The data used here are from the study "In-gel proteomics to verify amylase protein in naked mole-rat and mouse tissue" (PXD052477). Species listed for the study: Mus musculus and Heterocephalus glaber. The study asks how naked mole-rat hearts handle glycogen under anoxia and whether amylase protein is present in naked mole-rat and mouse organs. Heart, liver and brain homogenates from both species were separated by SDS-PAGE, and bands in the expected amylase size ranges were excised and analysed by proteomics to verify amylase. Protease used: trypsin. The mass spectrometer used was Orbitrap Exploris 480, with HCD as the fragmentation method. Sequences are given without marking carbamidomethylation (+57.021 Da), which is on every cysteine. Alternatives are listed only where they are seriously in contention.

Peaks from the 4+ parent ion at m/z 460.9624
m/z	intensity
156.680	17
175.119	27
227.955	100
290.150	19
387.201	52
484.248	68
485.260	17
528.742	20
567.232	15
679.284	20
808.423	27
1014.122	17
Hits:
1. DRSSTEKHDWDPPDR [0.90]
Chemical formula: C76H113N25O29
Calculated monoisotopic mass: 1839.8136 Da
Explained intensity: 52%
Neutral mass: 1839.820 Da
Order taken from the database: D1-D9, W10-D11
Explained peaks:
175.12  y1
290.15  y2
387.20  y3
484.25  y4
528.74  b9^2+
679.28  b11^2+